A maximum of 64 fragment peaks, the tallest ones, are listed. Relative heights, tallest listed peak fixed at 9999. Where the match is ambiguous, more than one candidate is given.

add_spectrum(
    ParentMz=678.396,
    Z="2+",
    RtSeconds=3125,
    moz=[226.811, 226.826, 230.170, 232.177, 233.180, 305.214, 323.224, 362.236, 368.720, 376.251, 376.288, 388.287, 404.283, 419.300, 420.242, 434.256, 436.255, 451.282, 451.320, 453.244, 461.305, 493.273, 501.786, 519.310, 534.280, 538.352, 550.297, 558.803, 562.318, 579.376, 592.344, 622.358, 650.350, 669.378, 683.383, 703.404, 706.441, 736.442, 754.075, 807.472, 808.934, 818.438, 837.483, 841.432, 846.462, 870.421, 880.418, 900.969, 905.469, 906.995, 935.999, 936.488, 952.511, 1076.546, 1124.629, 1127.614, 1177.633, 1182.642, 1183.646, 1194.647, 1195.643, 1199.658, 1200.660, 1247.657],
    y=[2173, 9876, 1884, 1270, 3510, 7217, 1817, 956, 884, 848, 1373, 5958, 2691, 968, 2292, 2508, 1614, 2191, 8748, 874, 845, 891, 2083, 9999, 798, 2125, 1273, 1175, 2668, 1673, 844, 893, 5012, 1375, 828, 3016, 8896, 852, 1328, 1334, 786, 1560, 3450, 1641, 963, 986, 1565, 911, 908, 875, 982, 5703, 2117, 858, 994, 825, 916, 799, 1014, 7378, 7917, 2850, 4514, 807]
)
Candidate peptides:
1. (+304.21)-VDMPASK(+304.21) (98%)
Mods: a TMTpro tag on the N-terminus and a TMTpro tag on K7
Monoisotopic mass: 1354.7776 Da
Intensity explained: 35%
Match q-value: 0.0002
Protein match: Small ribosomal subunit protein uS8 (rpsH, Q6MJ26)
Measured neutral mass: 1354.777 Da
Stretches of unproven order: P4-A5
Peak identities: intact tag at 305.214, a(1) at 376.288, b(1) at 404.283, y(1) at 451.320, b(2) at 519.310, y(2) at 538.352, a(3) at 622.358, b(3) at 650.350, y(4) at 706.441, b(5) at 818.438, y(5) at 837.483, b(6) at 905.469, y(6) at 952.511

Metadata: The sample originates from Bdellovibrio bacteriovorus HD100. Sample details: strain: HD100 and K-12 MG1655; material: cell pellet; genotype: wild type; medium: Ca/HEPES buffer. Enzyme used for proteolysis: trypsin. Source instrument: Orbitrap Fusion Lumos.